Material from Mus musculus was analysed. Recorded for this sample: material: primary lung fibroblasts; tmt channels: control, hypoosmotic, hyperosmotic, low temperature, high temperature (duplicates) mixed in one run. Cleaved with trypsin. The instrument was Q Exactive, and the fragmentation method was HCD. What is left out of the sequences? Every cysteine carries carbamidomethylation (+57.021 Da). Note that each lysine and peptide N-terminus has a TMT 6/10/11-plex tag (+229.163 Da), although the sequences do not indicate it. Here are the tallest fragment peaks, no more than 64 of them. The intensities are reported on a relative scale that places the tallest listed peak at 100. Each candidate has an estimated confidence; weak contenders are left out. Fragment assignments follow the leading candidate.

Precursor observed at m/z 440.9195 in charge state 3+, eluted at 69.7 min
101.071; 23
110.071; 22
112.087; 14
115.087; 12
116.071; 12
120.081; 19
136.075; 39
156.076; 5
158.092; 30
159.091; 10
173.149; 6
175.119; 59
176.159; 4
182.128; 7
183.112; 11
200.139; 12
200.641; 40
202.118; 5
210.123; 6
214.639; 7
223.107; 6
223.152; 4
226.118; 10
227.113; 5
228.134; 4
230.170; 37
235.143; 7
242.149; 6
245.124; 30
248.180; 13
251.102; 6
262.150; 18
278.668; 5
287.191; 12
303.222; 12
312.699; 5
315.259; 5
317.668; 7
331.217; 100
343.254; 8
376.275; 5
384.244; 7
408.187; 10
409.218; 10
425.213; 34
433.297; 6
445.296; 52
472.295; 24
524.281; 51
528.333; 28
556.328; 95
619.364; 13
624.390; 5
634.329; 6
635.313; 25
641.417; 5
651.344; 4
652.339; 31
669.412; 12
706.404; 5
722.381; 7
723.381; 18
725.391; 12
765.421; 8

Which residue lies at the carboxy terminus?
Arginine [R].

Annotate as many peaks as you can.
  101.071 imm Q
  112.087 imm R-NH3
  136.075 imm Y
  158.092 y1-NH3
  175.119 y1
  200.139 QV-CO internal
  223.107 YS-CO internal
  226.118 PQ internal
  228.134 QV internal
  230.170 intact tag
  242.149 QI internal
  245.124 y2-NH3
  251.102 YS internal
  262.150 y2
  303.222 a1
  317.668 y5-H2O++
  331.217 b1
  408.187 y3-NH3
  425.213 y3
  524.281 y4
  528.333 a3
  556.328 b3
  634.329 y5-H2O
  635.313 y5-NH3
  641.417 a4
  652.339 y5
  669.412 b4
  765.421 y6

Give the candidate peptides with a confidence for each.
TPQIQVYSR
Match confidence: 99%

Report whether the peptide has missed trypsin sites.
None.